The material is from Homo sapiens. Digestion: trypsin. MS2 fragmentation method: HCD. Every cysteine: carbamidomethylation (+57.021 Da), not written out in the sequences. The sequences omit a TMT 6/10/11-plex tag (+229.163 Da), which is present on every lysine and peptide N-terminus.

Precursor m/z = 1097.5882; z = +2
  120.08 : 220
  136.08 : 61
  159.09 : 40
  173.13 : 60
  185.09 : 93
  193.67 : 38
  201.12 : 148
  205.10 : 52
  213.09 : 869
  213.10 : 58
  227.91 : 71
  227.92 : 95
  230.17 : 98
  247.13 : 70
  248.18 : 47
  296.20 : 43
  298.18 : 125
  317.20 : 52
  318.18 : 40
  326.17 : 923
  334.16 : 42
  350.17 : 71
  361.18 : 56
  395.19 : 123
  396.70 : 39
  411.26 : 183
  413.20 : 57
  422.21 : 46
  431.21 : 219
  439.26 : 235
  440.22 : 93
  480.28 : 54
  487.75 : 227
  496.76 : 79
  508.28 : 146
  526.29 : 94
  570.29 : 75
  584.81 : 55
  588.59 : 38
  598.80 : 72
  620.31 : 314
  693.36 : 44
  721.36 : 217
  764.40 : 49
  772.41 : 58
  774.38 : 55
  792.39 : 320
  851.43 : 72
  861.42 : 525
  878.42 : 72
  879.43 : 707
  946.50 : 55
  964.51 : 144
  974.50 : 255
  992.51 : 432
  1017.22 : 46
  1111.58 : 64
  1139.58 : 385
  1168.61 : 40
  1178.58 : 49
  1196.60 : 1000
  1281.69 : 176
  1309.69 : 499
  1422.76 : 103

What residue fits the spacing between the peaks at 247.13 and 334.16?
The residue mass of serine (S) is 87.03, which matches the gap of 87.03.

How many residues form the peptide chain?
The peptide is 19 residues long.

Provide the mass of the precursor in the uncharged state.
Taking the proton mass 1.00728 off the m/z and then multiplying by 2 gives 2193.162 Da.

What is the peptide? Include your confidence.
SSTDTASIFGIIPDIISLD
Confidence: almost certain, 99%

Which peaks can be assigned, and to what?
120.08: imm(F), 173.13: int. SI-CO, 185.09: int. PD-CO, 201.12: int. SI, 205.10: int. FG, 213.09: int. PD, 230.17: intact tag, 247.13: y2, 317.20: b1, 318.18: int. IFG, 326.17: int. IPD, 334.16: y3, 439.26: int. IIPD, 526.29: int. PDIIS, 620.31: b4, 693.36: a5, 721.36: b5, 764.40: a6, 772.41: y7, 774.38: b6-H2O, 792.39: b6, 851.43: a7, 861.42: b7-H2O, 879.43: b7, 964.51: a8, 974.50: b8-H2O, 992.51: b8, 1111.58: a9, 1139.58: b9, 1168.61: a10, 1178.58: b10-H2O, 1196.60: b10, 1281.69: a11, 1309.69: b11, 1422.76: b12